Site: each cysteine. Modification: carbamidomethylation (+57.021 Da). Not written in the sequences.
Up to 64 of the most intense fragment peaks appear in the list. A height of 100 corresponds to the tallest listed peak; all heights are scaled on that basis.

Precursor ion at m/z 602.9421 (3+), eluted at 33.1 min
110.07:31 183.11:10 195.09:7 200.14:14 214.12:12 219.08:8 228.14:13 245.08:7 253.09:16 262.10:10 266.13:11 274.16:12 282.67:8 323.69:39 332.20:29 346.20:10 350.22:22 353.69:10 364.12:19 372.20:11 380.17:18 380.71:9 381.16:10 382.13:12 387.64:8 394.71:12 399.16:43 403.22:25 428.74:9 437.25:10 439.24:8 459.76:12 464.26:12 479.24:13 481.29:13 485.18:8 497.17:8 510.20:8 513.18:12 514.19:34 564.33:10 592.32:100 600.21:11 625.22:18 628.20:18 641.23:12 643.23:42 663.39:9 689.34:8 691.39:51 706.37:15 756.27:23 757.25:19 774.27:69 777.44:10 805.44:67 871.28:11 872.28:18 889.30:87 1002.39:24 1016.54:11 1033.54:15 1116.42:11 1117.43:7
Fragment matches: y2 (262.10) | y3 (399.16) | y4 (514.19) | y5 (643.23) | y6 (774.27) | y6^2+ (387.64) | y7 (889.30) | y8 (1002.39) | b3 (350.22) | b5 (464.26) | b6 (592.32) | b7 (691.39) | b7^2+ (346.20) | b8 (805.44) | b8^2+ (403.22) | b9^2+ (459.76) | b10 (1033.54) | y2-17 (245.08) | y3-18 (381.16) | y3-17 (382.13) | y5-18 (625.22) | y6-18 (756.27) | y6-17 (757.25) | y7-18 (871.28) | y7-17 (872.28) | b8-17^2+ (394.71) | a6 (564.33) | a7 (663.39) | a8 (777.44) | int HG (195.09) | int QV-28 (200.14) | int VN (214.12) | int QV (228.14) | int DH (253.09) | int HQ (266.13) | int HGGQ (380.17) | int EDHQ (510.20) | int MEDH (513.18) | H immonium (110.07)
Best match: LVHGGQVNLDMEDHQD - 99%
Modifications: none
Formula: C74H115N23O28S
Calculated mass: 1805.8003 Da
Intensity explained: 75%
Cleavages seen: 11 of 15
Species: Homo sapiens
Measured neutral mass: 1805.804 Da
Stretches of unproven order: L1-H3, Q15-D16

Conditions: The biological material was derived from Homo sapiens. For these spectra the fragmentation method was HCD.